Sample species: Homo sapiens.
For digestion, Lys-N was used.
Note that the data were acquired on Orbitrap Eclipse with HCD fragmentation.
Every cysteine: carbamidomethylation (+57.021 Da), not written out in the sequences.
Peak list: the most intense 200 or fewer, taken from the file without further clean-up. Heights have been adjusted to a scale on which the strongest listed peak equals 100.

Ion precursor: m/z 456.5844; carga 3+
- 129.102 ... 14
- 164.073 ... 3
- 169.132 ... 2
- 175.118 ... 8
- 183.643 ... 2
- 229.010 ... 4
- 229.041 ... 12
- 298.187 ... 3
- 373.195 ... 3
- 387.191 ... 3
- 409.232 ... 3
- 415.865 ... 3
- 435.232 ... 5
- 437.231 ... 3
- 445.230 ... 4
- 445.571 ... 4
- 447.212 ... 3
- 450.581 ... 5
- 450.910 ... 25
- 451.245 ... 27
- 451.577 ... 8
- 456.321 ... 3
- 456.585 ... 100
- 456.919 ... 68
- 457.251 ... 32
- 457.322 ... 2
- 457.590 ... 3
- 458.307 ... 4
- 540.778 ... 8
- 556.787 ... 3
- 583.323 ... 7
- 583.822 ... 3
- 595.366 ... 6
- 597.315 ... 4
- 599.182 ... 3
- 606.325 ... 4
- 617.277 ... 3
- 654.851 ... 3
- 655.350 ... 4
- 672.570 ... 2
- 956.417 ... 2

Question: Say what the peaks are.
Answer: [(456.585, "p+++"), (456.919, "p+++ M+1"), (457.251, "p+++ M+2"), (451.245, "p-NH3+++ M+1"), (450.910, "p-NH3+++"), (540.778, "b9++"), (451.577, "p-NH3+++ M+2"), (175.118, "y1+"), (595.366, "y5+"), (450.581, "p-H2O+++"), (606.325, "y10++"), (597.315, "b10++"), (458.307, "y4+"), (447.212, "b7-NH3++"), (457.590, "p+++ M+3"), (556.787, "y9++"), (387.191, "b6++"), (617.277, "b5+"), (298.187, "y5++")]

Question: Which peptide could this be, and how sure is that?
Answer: {"RVCSNRHGLIR": 0.99}

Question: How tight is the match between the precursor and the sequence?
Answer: -3.7 ppm, based on a calculated m/z of 456.5861.

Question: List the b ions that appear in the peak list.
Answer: b5, b6, b9 and b10.

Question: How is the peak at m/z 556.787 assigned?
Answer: Identity of m/z 556.787: y9++ - the last 9 residues (CSNRHGLIR), charge 2+.